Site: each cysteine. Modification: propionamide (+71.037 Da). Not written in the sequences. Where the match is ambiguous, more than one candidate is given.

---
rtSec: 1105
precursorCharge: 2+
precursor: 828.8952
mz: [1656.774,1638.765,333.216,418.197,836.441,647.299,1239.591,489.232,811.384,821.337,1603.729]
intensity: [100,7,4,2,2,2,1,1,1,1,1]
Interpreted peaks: 333.216 -> y(3)+, 836.441 -> y(8)+, 1239.591 -> y(12)+, 418.197 -> b(4)+, 489.232 -> b(5)+, 647.299 -> b(7)+, 821.337 -> b(8)+, 1656.774 -> parent+
Candidates, best first:
1. KSSDASACSSSEISVK	90%
Molecular formula: C65H113N19O29S | Theoretical neutral mass: 1655.7672 Da | Error: +5.2 ppm | Explained intensity: 92% | Bonds covered: 5 of 15 | Taxon: Homo sapiens | Measured neutral mass: 1655.776 Da

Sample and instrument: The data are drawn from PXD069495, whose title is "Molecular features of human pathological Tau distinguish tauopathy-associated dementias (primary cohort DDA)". The sample comes from Homo sapiens. Peptides were generated by digestion with trypsin. Instrument | timsTOF Pro.